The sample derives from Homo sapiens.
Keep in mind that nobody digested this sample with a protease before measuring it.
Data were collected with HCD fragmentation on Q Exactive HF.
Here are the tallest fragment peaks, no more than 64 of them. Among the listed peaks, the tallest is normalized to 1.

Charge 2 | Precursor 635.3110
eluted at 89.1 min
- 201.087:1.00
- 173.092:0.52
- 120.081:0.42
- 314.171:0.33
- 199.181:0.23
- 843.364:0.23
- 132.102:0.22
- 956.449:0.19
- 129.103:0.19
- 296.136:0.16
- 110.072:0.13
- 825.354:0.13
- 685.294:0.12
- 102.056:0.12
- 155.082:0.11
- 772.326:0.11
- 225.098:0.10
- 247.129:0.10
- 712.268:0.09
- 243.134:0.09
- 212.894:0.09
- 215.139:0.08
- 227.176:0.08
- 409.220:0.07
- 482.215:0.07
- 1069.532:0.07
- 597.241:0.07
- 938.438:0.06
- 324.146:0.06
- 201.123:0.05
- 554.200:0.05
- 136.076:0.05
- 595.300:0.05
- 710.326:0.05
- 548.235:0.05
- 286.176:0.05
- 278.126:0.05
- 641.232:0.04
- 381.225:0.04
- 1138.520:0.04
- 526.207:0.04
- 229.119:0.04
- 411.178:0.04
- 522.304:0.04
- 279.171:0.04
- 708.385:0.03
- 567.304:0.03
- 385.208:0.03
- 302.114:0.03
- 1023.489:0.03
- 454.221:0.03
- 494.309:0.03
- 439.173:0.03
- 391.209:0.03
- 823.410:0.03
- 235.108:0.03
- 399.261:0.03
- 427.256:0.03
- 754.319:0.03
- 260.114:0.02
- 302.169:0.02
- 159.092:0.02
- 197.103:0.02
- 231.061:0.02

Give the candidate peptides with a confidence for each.
AEIIASHWDDL [confident, 99%]

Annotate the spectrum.
* 132.102 = y(1)
* 247.129 = y(2)
* 548.235 = y(4)
* 685.294 = y(5)
* 772.326 = y(6)
* 843.364 = y(7)
* 956.449 = y(8)
* 1069.532 = y(9)
* 201.087 = b(2)
* 314.171 = b(3)
* 427.256 = b(4)
* 1023.489 = b(9)
* 1138.520 = b(10)
* 229.119 = y(2)-H2O
* 754.319 = y(6)-H2O
* 825.354 = y(7)-H2O
* 938.438 = y(8)-H2O
* 173.092 = a(2)
* 286.176 = a(3)
* 399.261 = a(4)
* 197.103 = internal SH-CO
* 199.181 = internal II-CO
* 215.139 = internal EI-CO
* 225.098 = internal SH
* 227.176 = internal II
* 231.061 = internal DD
* 243.134 = internal EI
* 278.126 = internal ASH-H2O
* 296.136 = internal ASH
* 302.114 = internal WD
* 324.146 = internal HW
* 409.220 = internal IASH
* 411.178 = internal SHW
* 439.173 = internal HWD
* 482.215 = internal ASHW
* 526.207 = internal SHWD
* 554.200 = internal HWDD
* 102.056 = immonium E
* 110.072 = immonium H
* 159.092 = immonium W

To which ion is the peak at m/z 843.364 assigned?
Ion y(7) is the peak at m/z 843.364: the last 7 residues (ASHWDDL), charge 1+.

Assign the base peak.
The peak at m/z 201.087 is assigned to b(2), which represents the first 2 residues (AE), charge 1+.

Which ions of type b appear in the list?
b2, b3, b4, b9 and b10.

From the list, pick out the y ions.
y1, y2, y4, y5, y6, y7, y8 and y9.